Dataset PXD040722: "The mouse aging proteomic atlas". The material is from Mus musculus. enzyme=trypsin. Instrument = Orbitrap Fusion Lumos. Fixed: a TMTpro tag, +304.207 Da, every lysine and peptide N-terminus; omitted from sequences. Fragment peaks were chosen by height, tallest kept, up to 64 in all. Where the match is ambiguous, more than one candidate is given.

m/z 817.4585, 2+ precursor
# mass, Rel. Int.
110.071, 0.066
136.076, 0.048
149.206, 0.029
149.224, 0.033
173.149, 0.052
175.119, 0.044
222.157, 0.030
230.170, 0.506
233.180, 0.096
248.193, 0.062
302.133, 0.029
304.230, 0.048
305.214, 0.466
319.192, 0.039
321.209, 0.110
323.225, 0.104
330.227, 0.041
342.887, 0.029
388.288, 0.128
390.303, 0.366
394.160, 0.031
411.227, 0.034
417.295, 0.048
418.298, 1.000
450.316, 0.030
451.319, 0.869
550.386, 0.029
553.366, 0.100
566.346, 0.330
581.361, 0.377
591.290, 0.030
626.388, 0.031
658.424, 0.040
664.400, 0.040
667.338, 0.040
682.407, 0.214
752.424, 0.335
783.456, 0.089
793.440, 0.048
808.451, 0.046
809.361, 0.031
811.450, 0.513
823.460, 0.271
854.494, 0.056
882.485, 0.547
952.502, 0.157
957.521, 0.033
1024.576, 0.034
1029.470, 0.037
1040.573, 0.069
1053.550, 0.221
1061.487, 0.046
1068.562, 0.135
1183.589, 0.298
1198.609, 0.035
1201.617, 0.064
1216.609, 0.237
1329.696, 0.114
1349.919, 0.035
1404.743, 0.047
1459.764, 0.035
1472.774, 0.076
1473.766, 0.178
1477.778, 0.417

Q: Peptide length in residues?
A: Its length is 8 residues.

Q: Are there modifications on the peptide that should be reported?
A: No modifications to list.

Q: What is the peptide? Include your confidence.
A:
1. LYTEAWDK, 99%

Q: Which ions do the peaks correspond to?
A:
mz,ion
451.319,y(1)
566.346,y(2)
752.424,y(3)
823.460,y(4)
952.502,y(5)
1053.550,y(6)
1216.609,y(7)
418.298,b(1)
581.361,b(2)
682.407,b(3)
811.450,b(4)
882.485,b(5)
1068.562,b(6)
1183.589,b(7)
1198.609,y(7)-H2O
664.400,b(3)-H2O
793.440,b(4)-H2O
390.303,a(1)
553.366,a(2)
783.456,a(4)
854.494,a(5)
1040.573,a(6)
808.451,precursor-H2O++
302.133,int(TEA)
394.160,int(YTE)
136.076,immonium Y
305.214,intact tag

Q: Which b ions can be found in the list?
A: b1, b2, b3, b4, b5, b6 and b7.